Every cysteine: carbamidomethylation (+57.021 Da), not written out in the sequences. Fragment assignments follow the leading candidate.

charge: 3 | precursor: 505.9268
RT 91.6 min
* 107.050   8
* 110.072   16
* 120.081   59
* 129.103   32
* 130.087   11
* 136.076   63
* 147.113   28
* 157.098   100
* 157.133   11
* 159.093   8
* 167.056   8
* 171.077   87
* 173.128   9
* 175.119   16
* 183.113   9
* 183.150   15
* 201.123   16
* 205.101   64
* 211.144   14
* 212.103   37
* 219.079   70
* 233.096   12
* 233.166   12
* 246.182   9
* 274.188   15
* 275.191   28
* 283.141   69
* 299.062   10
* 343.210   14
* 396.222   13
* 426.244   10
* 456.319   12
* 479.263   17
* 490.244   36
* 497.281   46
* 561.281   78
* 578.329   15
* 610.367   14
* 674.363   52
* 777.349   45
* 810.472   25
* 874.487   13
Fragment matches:
175.119,y1
219.079,a2
283.141,int. PNA
343.210,y3
396.222,int. PNAL
426.244,y4-CH4SO
490.244,y4
497.281,y5-CH4SO
561.281,y5
610.367,y6-CH4SO
674.363,y6
874.487,y8
Top candidate: DMPNALTVIAM[Oxidation]APR (90%)
Modified residues: oxidation on M11 | Monoisotopic mass: 1514.7585 Da | Intensity explained: 35% | Bond coverage: 6 of 13 | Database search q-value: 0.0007 | From protein: Fructose-1,6-bisphosphatase (Pden_1876, A1B377) | Protein positions: 103-116 | Measured neutral mass: 1514.759 Da

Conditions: The sample was taken from Paracoccus denitrificans PD1222. Sample details: strain: PD1222; material: cells; time: mid-exponential phase; extract: SDS lysate, tryptic peptides (SP3). Digested with trypsin. What were the spectra measured on? Q Exactive.